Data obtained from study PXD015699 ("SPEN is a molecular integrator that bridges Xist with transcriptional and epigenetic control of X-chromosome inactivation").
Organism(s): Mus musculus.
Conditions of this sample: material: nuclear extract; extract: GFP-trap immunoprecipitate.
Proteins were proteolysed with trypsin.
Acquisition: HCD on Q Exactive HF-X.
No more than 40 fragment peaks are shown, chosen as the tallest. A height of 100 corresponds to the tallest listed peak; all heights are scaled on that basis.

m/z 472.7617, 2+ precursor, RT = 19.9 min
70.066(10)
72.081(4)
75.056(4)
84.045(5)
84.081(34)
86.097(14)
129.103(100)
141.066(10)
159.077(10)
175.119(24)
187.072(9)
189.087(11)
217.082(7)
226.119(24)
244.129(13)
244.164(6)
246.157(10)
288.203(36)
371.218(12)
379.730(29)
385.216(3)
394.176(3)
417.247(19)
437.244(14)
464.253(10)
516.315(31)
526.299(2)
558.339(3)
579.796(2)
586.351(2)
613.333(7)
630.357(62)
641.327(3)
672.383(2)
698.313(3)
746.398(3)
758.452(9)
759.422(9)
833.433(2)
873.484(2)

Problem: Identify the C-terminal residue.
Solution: R = arginine.

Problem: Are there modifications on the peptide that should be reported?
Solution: No reportable modification.

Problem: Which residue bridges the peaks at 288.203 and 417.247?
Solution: Delta = 129.044; match: glutamate (E) (residue mass 129.043).

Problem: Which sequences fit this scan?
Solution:
#1 ADKNVELR | 99%

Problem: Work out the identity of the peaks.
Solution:
* 630.357 = y5
* 288.203 = y2
* 84.081 = imm K-NH3
* 516.315 = y4
* 379.730 = y6^2
* 175.119 = y1
* 417.247 = y3
* 86.097 = imm L/I
* 437.244 = y7^2
* 244.129 = internal DK
* 371.218 = y6-NH3^2
* 464.253 = precursor-NH3^2
* 159.077 = a2
* 758.452 = y6
* 187.072 = b2
* 613.333 = y5-NH3
* 84.045 = imm E-H2O
* 72.081 = imm V
* 873.484 = y7

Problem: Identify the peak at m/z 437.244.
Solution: The m/z 437.244 peak is y7^2, meaning the last 7 residues (DKNVELR), charge 2+.